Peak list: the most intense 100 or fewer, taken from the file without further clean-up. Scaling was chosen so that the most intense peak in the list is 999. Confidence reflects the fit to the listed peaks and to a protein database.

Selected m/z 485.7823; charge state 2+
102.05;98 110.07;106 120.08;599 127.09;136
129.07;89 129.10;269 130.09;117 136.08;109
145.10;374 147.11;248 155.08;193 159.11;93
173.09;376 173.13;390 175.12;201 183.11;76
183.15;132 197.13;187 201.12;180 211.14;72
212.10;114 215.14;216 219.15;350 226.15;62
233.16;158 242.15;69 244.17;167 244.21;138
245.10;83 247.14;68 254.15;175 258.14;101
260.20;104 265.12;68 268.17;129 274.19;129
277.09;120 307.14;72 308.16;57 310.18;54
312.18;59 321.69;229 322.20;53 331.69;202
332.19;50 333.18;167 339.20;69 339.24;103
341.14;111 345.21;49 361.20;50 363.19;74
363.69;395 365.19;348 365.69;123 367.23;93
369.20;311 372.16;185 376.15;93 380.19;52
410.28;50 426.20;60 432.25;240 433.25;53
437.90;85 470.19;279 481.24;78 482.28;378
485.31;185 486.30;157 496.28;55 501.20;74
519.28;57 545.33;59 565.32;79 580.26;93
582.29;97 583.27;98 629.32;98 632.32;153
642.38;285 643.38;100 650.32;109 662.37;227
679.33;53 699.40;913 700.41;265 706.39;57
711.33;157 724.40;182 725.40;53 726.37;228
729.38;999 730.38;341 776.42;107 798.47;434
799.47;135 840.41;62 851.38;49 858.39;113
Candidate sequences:
  ATVGPIVADK (very strong, 99%)
Modifications: none | Elemental formula: C43H75N11O14 | Theoretical neutral mass: 969.5495 Da | Precursor error: +0.6 ppm | Backbone bonds with an ion: 7 of 9 | Organism: Entamoeba histolytica | Observed mass: 969.550 Da | Stretches of unproven order: A1-T2, A8-D9
Annotation: 129.10 [y1-H2O]; 130.09 [y1-NH3]; 145.10 [a2]; 147.11 [y1]; 155.08 [b2-H2O]; 173.09 [b2]; 244.17 [a3]; 254.15 [b3-H2O]; 258.14 [TVG internal]; 268.17 [GPI internal]; 321.69 [y6++]; 322.20 [y6++ isotope]; 333.18 [y3]; 367.23 [VGPI internal]; 432.25 [y4]; 433.25 [y4 isotope]; 496.28 [PIVAD internal]; 545.33 [y5]; 642.38 [y6]; 643.38 [y6 isotope]; 699.40 [y7]; 700.41 [y7 isotope]; 798.47 [y8]; 799.47 [y8 isotope]
Looks chimeric with: ELM[Oxidation]EVNPM[Oxidation]IGHR, 3+, precursor 486.57. Ions: 175.12 [y1]; 312.18 [y2]; 369.20 [y3]; 482.28 [y4]; 629.32 [y5]; 726.37 [y6]

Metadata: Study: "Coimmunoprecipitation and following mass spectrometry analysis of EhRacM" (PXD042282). Derived from Entamoeba histolytica HM-1:IMSS. The sample: strain: HM-1:IMSS; material: trophozoites; genotype: HA-EhRacM overexpression; treatment: DSP crosslinking; medium: BIS medium; extract: anti-HA co-immunoprecipitation eluate. Proteolytic enzyme: trypsin. Instrument used: Orbitrap Fusion Lumos.